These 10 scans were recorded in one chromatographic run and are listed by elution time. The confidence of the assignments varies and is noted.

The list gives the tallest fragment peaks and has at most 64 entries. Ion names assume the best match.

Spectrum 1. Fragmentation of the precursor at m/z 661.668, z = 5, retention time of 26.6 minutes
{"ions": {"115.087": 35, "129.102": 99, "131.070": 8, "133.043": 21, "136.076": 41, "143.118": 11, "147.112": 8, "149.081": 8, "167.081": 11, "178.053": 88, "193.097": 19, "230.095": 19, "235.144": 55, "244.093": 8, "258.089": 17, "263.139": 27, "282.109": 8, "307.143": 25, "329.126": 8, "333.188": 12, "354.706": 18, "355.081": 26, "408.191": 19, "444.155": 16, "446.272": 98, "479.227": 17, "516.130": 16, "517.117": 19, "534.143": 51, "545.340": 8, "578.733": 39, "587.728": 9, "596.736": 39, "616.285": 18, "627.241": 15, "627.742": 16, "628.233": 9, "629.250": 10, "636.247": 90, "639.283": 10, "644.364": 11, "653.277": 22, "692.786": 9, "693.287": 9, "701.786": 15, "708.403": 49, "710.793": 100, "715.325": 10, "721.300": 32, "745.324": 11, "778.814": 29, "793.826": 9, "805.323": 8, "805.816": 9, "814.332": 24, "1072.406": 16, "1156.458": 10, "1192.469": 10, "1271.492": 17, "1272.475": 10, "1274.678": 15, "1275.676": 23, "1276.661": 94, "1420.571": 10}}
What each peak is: y1 +K (147.112) | y2 +C[Carbamidomethyl] (307.143) | y3 +T (408.191) | y4 +A (479.227) | y5 +H (616.285) | y6 +E (745.324) | y10 (1156.458) | y10^2 (578.733) | y11 +N[Deamidated] (1271.492) | y11^2 (636.247) | y12^2 +L (692.786) | y13^2 +G (721.300) | y14^2 +D (778.814) | y15^2 +A (814.332) | b11 (1192.469) | b11^2 (596.736) | b12^2 +I (653.277) | b13 +D (1420.571) | b13^2 (710.793) | y1-H2O (129.102) | y11-H2O^2 (627.241) | y15-H2O^2 (805.323) | y15-NH3^2 (805.816) | b11-H2O^2 (587.728) | b13-H2O^2 (701.786) | a2 (193.097) | PC[Carbamidomethyl]-CO internal (230.095) | ADG internal (244.093) | PC[Carbamidomethyl] internal (258.089) | PC[Carbamidomethyl]A internal (329.126) | DPC[Carbamidomethyl]A internal (444.155) | immonium C(cam) (133.043) | immonium Y (136.076) | y11-H2O^2 M+1 (627.742) | y12^2 M+1 (693.287)
Peptide call: GYKGDGHSC[Carbamidomethyl]TEIDPC[Carbamidomethyl]ADGLN[Deamidated]GGC[Carbamidomethyl]HEHATC[Carbamidomethyl]K - confident, 99%
Modifications: carbamidomethylation on C9, carbamidomethylation on C15, deamidation on N20, carbamidomethylation on C23 and carbamidomethylation on C29
Molecular formula: C131H198N42O51S4
Bond coverage: 15 of 29
Residues the ladder does not order: G1-E11, P14-C15, G21-H24

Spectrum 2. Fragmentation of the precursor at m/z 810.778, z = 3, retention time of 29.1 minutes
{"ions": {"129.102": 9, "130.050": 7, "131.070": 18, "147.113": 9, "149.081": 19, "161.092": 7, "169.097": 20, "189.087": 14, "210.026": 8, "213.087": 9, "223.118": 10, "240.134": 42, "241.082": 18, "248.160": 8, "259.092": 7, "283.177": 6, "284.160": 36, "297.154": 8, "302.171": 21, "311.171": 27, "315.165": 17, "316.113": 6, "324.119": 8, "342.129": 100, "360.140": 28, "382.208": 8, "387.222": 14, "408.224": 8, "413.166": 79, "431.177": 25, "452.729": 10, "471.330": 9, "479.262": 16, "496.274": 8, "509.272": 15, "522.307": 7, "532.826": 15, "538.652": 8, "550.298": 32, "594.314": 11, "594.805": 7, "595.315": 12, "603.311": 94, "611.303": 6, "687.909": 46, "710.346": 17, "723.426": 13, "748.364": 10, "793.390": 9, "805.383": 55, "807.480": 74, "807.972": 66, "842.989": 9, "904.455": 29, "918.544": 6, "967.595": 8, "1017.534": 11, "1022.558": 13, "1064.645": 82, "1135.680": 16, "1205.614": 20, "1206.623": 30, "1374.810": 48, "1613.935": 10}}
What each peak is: y7 (967.595) | y8 +P (1064.645) | y8^2 (532.826) | y11-H2O (1374.810) | y11-H2O^2 (687.909)
Peptide call: TPPLATQEAEAEKPPKPKRWR - unlikely, 35%

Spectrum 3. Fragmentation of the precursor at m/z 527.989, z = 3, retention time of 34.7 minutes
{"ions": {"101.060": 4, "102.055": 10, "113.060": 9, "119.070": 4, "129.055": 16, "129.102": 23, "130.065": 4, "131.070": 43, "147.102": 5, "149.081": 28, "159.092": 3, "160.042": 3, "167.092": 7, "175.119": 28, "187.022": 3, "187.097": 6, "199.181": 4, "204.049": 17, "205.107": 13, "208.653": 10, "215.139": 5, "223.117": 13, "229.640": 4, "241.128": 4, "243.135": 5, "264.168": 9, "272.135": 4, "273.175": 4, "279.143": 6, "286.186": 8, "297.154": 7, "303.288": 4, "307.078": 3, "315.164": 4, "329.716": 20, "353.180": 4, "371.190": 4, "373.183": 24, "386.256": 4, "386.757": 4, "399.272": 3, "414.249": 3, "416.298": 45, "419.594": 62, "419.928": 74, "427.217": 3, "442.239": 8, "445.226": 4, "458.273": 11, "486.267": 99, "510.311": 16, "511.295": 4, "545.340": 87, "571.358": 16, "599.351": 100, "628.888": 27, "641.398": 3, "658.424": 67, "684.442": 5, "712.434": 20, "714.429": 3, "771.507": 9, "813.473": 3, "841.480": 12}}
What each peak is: no assignments
Peptide call: unassigned

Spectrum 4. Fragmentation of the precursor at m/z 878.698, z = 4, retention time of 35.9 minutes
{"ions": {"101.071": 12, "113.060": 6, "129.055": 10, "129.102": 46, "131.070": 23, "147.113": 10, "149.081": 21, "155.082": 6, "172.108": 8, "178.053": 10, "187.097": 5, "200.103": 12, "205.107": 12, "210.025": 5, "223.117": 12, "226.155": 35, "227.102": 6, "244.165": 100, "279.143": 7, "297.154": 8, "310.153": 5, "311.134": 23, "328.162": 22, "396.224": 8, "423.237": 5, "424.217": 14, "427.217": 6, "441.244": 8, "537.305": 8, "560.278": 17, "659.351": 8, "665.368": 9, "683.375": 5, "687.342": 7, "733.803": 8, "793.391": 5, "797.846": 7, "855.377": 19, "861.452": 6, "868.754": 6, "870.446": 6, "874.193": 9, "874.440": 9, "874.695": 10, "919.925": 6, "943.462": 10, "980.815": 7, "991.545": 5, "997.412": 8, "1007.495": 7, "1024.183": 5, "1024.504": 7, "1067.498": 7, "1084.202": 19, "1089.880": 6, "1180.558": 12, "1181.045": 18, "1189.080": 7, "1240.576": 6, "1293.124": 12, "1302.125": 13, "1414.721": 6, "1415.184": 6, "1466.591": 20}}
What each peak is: y1 +K (147.113) | y2 +P (244.165) | y6 (687.342) | y11 (1240.576) | y15^2 (855.377) | y21^2 (1189.080) | y23^2 +PE (1302.125) | y25^2 +PK (1414.721) | y25^3 (943.462) | y27^3 +LE (1024.183) | b2 +QA (200.103) | b3 +Q (328.162) | b4 +I (441.244) | b6 +LE (683.375) | b29^3 (1089.880) | y1-H2O (129.102) | y2-H2O (226.155) | y14-H2O^2 (797.846) | y21-NH3^2 (1180.558) | y23-H2O^2 (1293.124) | b3-H2O (310.153) | b3-NH3 (311.134) | b4-H2O (423.237) | b4-NH3 (424.217) | b5-NH3 (537.305) | b6-H2O (665.368) | a1 (101.071) | a2 (172.108) | prec-NH3^4 (874.193) | EP internal (227.102) | EPSL internal (427.217) | prec-NH3^4 M+1 (874.440) | prec-NH3^4 M+2 (874.695)
Peptide call: QAQILEPKPEPSLEIKPEQDGMEHVGRDDPK as its M+1 isotope - probable, 90%
Modifications: none
Molecular formula: C151H244N42O52S
Bond coverage: 11 of 30
Residues the ladder does not order: Q1-A2, L5-E6, P7-K8, P9-E10, P11-K16, P17-D20, G21-V25, G26-D29

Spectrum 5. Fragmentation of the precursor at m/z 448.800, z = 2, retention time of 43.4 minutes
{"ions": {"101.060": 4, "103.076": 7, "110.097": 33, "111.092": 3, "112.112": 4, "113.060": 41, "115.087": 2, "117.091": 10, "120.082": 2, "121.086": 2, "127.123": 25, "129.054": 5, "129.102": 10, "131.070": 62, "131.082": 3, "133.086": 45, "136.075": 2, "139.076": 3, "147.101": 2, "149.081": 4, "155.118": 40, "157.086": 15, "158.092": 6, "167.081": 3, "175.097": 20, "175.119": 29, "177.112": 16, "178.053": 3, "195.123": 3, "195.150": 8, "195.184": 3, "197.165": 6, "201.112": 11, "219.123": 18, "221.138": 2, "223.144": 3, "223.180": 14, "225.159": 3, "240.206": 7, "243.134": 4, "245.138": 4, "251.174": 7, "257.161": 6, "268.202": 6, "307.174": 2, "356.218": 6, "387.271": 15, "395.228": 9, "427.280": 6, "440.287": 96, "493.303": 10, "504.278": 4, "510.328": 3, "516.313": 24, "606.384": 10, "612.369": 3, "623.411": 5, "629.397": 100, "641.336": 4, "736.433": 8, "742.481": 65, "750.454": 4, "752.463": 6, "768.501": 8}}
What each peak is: y1 +R (175.119) | y3 +LV (387.271) | y4 +E (516.313) | y5 +L (629.397) | y6 +L (742.481) | b1 +[Delta:H(2)C(2)]-K (155.118) | b2 +L (268.202) | b4 +LE (510.328) | b5 +L (623.411) | y1-NH3 (158.092) | y2-NH3 (257.161) | y5-NH3 (612.369) | b2-NH3 (251.174) | b4-NH3 (493.303) | b5-NH3 (606.384) | a1 (127.123) | a2 (240.206) | prec-NH3^2 (440.287) | LE internal (243.134) | LLE internal (356.218)
Peptide call: [Delta:H(2)C(2)]-KLLELVR - probable, 90%
Modifications: an acetaldehyde adduct on the N-terminus
Bond coverage: 6 of 6
Residues the ladder does not order: none

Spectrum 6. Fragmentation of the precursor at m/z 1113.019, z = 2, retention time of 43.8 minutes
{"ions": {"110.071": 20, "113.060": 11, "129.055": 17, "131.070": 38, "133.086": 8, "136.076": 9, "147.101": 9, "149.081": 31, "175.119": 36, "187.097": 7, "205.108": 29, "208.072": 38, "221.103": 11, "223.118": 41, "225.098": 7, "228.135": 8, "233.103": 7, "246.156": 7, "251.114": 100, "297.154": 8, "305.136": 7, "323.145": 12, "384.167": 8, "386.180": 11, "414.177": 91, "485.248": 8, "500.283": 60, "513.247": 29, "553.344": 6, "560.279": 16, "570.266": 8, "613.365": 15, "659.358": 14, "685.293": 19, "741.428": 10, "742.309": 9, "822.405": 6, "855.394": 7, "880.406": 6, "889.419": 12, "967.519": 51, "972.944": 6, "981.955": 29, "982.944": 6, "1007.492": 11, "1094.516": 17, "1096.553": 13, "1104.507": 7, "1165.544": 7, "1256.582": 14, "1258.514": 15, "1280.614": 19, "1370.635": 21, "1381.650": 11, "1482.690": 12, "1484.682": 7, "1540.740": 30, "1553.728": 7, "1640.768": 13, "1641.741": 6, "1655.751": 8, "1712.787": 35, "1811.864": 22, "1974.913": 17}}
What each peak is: y1 +R (175.119) | y4 +PID (500.283) | y5 +L (613.365) | y6 +Q (741.428) | y8 +PE (967.519) | y9 +E (1096.553) | y10 +C[Carbamidomethyl] (1256.582) | y11 +N (1370.635) | y13 +GL (1540.740) | y14 +D (1655.751) | y15 +G (1712.787) | y16 +V (1811.864) | y17 +Y (1974.913) | b2 +[Delta:H(2)C(2)]-SH (251.114) | b3 +Y (414.177) | b4 +V (513.247) | b5 +G (570.266) | b6 +D (685.293) | b7 +G (742.309) | b8 +L (855.394) | b11 +NC[Carbamidomethyl]E (1258.514) | b2-H2O (233.103) | a2 (223.118) | a3 (386.180) | a4 (485.248) | prec-NH3^2 (1104.507) | LN internal (228.135) | immonium H (110.071) | immonium Y (136.076)
Peptide call: [Delta:H(2)C(2)]-SHYVGDGLNC[Carbamidomethyl]EPEQLPIDR - probable, 85%
Modifications: an acetaldehyde adduct on the N-terminus and carbamidomethylation on C10
Bond coverage: 14 of 18
Residues the ladder does not order: S1-H2, P12-E13, P16-D18

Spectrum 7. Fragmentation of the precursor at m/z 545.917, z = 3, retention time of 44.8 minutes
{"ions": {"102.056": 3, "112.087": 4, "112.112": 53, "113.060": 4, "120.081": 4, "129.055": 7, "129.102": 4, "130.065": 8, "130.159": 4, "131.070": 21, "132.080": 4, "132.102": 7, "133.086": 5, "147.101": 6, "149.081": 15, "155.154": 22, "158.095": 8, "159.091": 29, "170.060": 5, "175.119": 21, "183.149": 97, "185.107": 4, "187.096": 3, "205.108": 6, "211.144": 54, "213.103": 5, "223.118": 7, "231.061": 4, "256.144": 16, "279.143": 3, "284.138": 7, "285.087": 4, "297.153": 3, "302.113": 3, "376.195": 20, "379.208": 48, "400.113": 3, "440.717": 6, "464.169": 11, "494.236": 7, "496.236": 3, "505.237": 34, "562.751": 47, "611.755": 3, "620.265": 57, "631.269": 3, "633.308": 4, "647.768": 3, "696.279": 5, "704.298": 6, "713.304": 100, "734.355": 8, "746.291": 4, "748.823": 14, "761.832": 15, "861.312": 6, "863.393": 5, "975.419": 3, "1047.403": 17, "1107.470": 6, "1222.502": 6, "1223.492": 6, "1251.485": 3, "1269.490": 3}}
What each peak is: y1 +R (175.119) | y3 +GF (379.208) | y4 +D (494.236) | y6^2 +TR (376.195) | y7^2 +E (440.717) | y8^2 +E (505.237) | y9^2 +D (562.751) | y10^2 +D (620.265) | y11^2 +W (713.304) | y12^2 +A (748.823) | b2 +[Delta:H(2)C(2)]-IA (211.144) | y1-NH3 (158.095) | y5-NH3 (633.308) | y6-NH3 (734.355) | y7-NH3 (863.393) | y8-H2O^2 (496.236) | y9-NH3 (1107.470) | y10-NH3 (1222.502) | y10-NH3^2 (611.755) | y11-H2O^2 (704.298) | a1 (112.112) | a2 (183.149) | DD internal (231.061) | WD internal (302.113) | immonium E (102.056) | immonium R-NH3 (112.087) | immonium F (120.081) | immonium W (159.091)
Peptide call: [Delta:H(2)C(2)]-IAWDDEETRDGFR - probable, 85%
Modifications: an acetaldehyde adduct on the N-terminus
Bond coverage: 10 of 12
Residues the ladder does not order: T8-R9, G11-F12

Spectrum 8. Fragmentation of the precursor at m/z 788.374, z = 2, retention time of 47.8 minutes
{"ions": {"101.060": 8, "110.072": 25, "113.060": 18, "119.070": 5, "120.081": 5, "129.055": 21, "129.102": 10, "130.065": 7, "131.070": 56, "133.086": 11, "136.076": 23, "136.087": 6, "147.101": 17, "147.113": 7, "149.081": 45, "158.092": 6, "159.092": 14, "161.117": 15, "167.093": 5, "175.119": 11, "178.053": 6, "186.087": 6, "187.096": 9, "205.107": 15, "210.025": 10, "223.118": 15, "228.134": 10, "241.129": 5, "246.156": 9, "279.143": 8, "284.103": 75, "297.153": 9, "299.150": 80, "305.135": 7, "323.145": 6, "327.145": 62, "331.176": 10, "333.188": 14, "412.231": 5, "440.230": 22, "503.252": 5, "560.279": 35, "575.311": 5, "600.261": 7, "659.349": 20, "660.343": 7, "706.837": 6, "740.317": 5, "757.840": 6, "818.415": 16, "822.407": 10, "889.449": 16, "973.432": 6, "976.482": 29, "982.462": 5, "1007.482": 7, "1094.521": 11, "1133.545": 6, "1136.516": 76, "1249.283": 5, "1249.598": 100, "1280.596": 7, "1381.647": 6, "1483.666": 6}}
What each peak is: y1 +R (175.119) | y3 +TG (333.188) | y5 +LE (575.311) | y7 +GW (818.415) | y8 +A (889.449) | y9 +S (976.482) | y10 +C[Carbamidomethyl] (1136.516) | y11 +L (1249.598) | b2 +[Delta:H(2)C(2)]-YH (327.145) | b3 +L (440.230) | b4 +C[Carbamidomethyl] (600.261) | y1-NH3 (158.092) | b6-H2O (740.317) | a2 (299.150) | a3 (412.231) | immonium H (110.072) | immonium Y (136.076) | immonium W (159.092)
Peptide call: [Delta:H(2)C(2)]-YHLC[Carbamidomethyl]SAGWLETGR - likely, 75%

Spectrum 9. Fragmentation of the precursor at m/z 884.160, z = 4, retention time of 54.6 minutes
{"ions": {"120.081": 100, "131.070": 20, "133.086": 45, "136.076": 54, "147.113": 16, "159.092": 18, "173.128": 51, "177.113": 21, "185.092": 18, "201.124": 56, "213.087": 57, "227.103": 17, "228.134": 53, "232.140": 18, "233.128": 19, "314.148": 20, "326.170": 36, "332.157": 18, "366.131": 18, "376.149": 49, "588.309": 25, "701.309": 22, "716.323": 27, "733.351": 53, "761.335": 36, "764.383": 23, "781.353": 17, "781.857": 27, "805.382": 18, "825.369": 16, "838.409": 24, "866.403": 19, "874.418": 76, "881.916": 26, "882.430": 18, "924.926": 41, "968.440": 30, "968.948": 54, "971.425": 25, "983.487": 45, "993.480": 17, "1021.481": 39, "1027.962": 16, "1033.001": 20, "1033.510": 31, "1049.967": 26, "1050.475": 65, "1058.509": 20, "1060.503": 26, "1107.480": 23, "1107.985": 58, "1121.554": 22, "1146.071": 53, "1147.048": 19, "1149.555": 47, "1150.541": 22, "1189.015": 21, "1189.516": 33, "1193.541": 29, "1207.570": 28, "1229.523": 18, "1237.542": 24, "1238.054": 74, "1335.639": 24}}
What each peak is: y2 +GR (232.140) | y9 (1060.503) | y14^2 (781.353) | y17^2 +SSL (924.926) | y18^2 +S (968.440) | y19^2 +Y (1049.967) | y20^2 +D (1107.480) | y21^2 +Y (1189.015) | y22^2 +P (1237.542) | y22^3 (825.369) | b7 (733.351) | b10 +PDL (1058.509) | y11-NH3 (1229.523) | b7-NH3 (716.323) | IPD internal (326.170) | PYD internal (376.149) | PDLPYD internal (701.309) | immonium F (120.081) | immonium Y (136.076) | y14^2 M+1 (781.857) | y18^2 M+1 (968.948) | y19^2 M+1 (1050.475) | y20^2 M+1 (1107.985) | y21^2 M+1 (1189.516) | y22^2 M+1 (1238.054)
Peptide call: FASAENIPDLPYDYSSSLESVADETSPEREGR as its M+2 isotope - probable, 90%
Modifications: none
Molecular formula: C151H227N39O59
Bond coverage: 10 of 31
Residues the ladder does not order: F1-I7, P8-L10, S16-L18, E19-D23, E24-E30, G31-R32

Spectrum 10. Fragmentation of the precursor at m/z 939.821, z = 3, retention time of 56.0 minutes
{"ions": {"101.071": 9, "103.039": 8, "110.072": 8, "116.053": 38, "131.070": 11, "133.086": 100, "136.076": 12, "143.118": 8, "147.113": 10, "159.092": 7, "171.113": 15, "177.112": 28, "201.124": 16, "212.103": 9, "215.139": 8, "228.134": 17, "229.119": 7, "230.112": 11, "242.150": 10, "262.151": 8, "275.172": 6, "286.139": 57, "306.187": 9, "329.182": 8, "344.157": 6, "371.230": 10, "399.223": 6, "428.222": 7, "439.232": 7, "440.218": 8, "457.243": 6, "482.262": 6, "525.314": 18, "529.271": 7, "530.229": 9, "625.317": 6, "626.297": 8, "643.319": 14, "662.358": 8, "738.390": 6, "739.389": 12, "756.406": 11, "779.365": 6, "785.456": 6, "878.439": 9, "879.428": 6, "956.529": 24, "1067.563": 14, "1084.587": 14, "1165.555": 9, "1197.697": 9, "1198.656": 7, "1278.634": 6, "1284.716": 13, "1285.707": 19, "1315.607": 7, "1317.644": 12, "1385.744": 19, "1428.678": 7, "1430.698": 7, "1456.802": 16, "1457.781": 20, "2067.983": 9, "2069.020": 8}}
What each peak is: y1 +K (147.113) | y4 +H[Carbamidomethyl]LA (525.314) | y8 (956.529) | y9 +Q (1084.587) | y11 +SL (1284.716) | y12 +T (1385.744) | y13 +A (1456.802) | b2 +VA (171.113) | b3 +D (286.139) | b4 +L (399.223) | y2-NH3 (201.124) | y9-NH3 (1067.563) | a2 (143.118) | a4 (371.230) | SLQ internal (329.182) | immonium Q (101.071) | immonium H (110.072)
Peptide call: VADLQTLSSSDMLATSLQGNFLH[Carbamidomethyl]LAK - unlikely, 25%

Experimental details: This sample is of Homo sapiens origin. The sample was digested using trypsin. The mass spectrometer used was Q Exactive, with HCD as the fragmentation method.